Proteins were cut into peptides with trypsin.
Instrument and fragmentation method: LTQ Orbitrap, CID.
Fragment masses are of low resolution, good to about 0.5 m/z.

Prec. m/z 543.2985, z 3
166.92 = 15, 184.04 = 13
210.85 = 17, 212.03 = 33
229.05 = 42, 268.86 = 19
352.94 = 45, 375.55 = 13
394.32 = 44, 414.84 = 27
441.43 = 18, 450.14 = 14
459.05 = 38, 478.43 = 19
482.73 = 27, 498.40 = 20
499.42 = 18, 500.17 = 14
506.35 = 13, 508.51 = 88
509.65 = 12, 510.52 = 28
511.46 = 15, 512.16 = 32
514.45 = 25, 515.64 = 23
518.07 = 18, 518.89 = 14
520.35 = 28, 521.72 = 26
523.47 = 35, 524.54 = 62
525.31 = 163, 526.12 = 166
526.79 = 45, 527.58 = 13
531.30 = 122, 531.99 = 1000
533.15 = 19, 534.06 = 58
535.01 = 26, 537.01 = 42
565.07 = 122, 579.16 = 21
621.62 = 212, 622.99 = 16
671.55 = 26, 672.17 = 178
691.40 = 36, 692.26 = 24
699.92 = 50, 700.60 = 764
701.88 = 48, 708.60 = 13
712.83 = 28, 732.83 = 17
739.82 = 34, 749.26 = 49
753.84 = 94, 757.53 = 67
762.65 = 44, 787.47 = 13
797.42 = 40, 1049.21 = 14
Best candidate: NNGTLLVQ[Deamidated]SLHGVFK, high
Molecular formula: C73H118N20O22
Theoretical neutral mass: 1626.8730 Da
Precursor mass error: +0.4 ppm
Share of listed intensity explained: 36%
Bonds covered: 8 of 14
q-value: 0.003
Explained peaks: b2-NH3 at 212.03, b2 at 229.05, y7++ at 394.32, y8++ at 459.05, y9++ at 508.51, y10++ at 565.07, y11++ at 621.62, y12++ at 672.17, y13++ or y6 at 700.60, y14++ at 757.53